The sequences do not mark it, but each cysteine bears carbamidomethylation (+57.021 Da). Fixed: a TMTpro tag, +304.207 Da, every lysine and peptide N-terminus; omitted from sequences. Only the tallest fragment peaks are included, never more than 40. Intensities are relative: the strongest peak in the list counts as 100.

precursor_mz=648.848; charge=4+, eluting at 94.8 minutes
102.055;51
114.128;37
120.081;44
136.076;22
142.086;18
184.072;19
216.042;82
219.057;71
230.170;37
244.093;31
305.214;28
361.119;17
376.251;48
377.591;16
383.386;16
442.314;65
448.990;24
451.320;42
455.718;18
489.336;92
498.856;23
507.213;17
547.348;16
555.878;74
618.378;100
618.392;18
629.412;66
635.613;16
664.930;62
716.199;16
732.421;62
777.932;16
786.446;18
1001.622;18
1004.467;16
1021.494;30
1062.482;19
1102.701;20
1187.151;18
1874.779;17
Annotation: b3 618.378; b2 489.336; Y(ph) immonium 216.042; y4(2+) 555.878; y5(2+) 629.412; y2(2+) 442.314; y6(2+) 664.930; b4 732.421; E immonium 102.055; b1 376.251; F immonium 120.081; y1 451.320; internal-EN 244.093; b6 1021.494; cleaved tag 305.214; y3(2+) 498.856; Y immonium 136.076; y7(2+) 786.446; b6-17 1004.467; y7-17(2+) 777.932
Best hit: AIENCEY[Phospho]AFNLKK, 99%
Mods: phosphorylation on Y7
Formula: C95[13C]21H186N21[15N]6O34PS
Matched intensity: 68%
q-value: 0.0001
Protein: Mothers against decapentaplegic homolog 2 (SMAD2, Q15796)

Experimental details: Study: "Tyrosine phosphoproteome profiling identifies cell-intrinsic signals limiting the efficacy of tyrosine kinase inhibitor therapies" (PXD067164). organism=Homo sapiens. Conditions of this sample: material: cultured cancer cells; medium: RPMI-1640 with 10% FBS; extract: phosphotyrosine peptide immunoprecipitation then Fe-NTA enrichment. The peptides result from digestion with trypsin. MS2 spectra: HCD, acquired on Orbitrap Exploris 480.